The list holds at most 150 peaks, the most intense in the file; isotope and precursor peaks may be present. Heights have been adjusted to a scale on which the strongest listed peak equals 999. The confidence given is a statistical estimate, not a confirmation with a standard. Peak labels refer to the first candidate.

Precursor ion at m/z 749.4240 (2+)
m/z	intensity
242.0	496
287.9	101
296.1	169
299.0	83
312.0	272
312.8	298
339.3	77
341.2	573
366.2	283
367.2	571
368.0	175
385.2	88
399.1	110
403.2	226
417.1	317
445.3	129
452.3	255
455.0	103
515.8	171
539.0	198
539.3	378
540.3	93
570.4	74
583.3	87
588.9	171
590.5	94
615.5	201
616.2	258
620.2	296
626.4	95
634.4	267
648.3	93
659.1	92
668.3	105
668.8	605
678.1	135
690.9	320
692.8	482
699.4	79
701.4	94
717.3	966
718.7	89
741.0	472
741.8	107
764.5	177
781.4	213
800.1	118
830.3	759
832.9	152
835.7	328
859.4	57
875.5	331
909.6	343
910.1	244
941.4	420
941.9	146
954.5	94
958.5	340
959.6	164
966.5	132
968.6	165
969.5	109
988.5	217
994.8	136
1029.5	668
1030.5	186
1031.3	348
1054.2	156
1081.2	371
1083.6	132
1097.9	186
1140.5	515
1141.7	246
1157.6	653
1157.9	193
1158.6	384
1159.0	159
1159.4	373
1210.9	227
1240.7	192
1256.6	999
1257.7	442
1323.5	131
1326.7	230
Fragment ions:
242.0 → b(2)+
341.2 → b(3)+
417.1 → y(3)+
452.3 → b(4)-NH3+
570.4 → y(10)-H2O++
668.3 → b(6)+
692.8 → y(12)++
699.4 → y(6)-H2O+
717.3 → y(6)+
764.5 → b(7)-NH3+
781.4 → b(7)+
830.3 → y(7)+
909.6 → b(8)+
958.5 → y(8)+
959.6 → y(8)+ isotope
966.5 → b(9)+
1029.5 → y(9)+
1030.5 → y(9)+ isotope
1157.6 → y(10)+
1256.6 → y(11)+
1257.7 → y(11)+ isotope
1323.5 → b(12)+
Assignment: LKVQAQIQGDEIR
Chance of being right: 0.99
Mods: none; Molecular formula: C64H112N20O21; Calculated mass: 1496.8311 Da; Mass error: +1.6 ppm; Explained intensity: 39%; Bond coverage: 11 of 12; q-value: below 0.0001; Order not shown by the fragments: E11-I12

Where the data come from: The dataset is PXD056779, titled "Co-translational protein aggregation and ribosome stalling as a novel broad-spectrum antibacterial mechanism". The material is from Escherichia coli. Digested with trypsin. Analysis was carried out on LTQ Orbitrap Elite. Low-resolution MS/MS; allow 0.5 m/z on fragment masses.